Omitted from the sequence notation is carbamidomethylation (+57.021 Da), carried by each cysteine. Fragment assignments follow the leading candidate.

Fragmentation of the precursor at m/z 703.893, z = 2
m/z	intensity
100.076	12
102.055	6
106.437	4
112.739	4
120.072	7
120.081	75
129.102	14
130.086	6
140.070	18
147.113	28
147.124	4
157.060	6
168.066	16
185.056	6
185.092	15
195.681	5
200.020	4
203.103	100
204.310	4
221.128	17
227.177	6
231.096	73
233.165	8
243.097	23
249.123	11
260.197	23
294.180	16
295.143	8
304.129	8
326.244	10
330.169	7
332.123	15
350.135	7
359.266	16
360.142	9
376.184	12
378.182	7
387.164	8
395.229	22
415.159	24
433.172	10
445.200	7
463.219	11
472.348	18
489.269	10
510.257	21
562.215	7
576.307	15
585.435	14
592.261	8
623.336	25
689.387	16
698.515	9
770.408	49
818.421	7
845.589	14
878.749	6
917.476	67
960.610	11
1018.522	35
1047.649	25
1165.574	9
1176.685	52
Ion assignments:
- y1, 147.113
- y2, 260.197
- y3, 359.266
- y4, 472.348
- y5, 585.435
- y6, 698.515
- y7, 845.589
- y8, 960.610
- y9, 1047.649
- y10, 1176.685
- b2, 231.096
- b3, 360.142
- y1-H2O, 129.102
- y1-NH3, 130.086
- a2, 203.103
- LL internal, 227.177
- LLV internal, 326.244
- SDF-H2O internal, 332.123
- SDF internal, 350.135
- DFL internal, 376.184
- SDFL internal, 463.219
- DFLL internal, 489.269
- imm. E, 102.055
- imm. F, 120.081
Leading candidate: TEESDFLLLVLK [secure, 99%]
Matched intensity: 51%
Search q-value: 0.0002
Precursor neutral mass: 1405.771 Da
Order taken from the database: T1-E2

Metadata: Conditions of this sample: material: cells. The protein sample was treated with trypsin for digestion. Instrument for these spectra: Orbitrap Fusion Lumos.